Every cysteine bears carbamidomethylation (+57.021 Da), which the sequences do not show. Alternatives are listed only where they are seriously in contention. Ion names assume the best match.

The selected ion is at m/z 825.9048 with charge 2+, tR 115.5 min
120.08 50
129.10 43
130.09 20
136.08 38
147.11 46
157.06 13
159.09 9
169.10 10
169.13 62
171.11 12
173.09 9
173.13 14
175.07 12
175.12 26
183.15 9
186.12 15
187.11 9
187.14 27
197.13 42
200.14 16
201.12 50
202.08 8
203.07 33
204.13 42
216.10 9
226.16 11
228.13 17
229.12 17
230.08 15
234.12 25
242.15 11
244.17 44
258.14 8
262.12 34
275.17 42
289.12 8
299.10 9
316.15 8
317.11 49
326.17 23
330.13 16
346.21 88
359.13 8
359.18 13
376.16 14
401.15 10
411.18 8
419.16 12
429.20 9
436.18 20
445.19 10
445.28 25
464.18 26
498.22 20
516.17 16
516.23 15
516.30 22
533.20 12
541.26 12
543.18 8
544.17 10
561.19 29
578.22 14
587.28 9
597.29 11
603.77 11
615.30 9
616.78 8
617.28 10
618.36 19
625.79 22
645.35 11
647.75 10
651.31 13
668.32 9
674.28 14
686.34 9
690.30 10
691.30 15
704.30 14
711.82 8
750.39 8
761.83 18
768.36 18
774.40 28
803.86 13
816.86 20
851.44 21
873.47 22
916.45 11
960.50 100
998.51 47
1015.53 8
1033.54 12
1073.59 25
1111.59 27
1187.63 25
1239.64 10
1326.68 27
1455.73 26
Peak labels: 960.50: y10 | 346.21: y4 | 120.08: Imm-F | 317.11: b3 | 147.11: y1 | 129.10: y1-18 | 275.17: y3 | 204.13: y2 | 203.07: b2 | 561.19: b5-17 | 774.40: y8 | 464.18: b4 | 1187.63: y12 | 445.28: y5 | 1073.59: y11 | 873.47: y9 | 130.09: y1-17 | 436.18: a4 | 330.13: internal-EEA | 691.30: b6 | 186.12: y2-18 | 578.22: b5 | 376.16: internal-NFN | 674.28: b6-17 | 175.07: a2 | 645.35: y7 | 242.15: internal-AVA | 445.19: internal-SVEE | 187.11: y2-17 | 299.10: b3-18 | 429.20: internal-VEEA | 316.15: internal-SVE | 289.12: a3 | 258.14: y3-17
Peptide matches:
  SDNFNISVEEAVAAGK [secure]
Modified residues: none
Elemental formula: C70H111N19O27
Precursor mass error: +3.2 ppm
Intensity explained: 44%
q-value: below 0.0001
Source protein: Profilin-3 (pfn-3, Q21193)
Position in protein: 33-48
Species: Caenorhabditis elegans
Observed mass: 1649.795 Da

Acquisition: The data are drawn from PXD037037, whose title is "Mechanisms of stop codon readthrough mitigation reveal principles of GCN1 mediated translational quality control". Organisms in this study: Caenorhabditis elegans and Homo sapiens. enzyme=trypsin. Fragmentation by HCD; spectra measured on Q Exactive HF.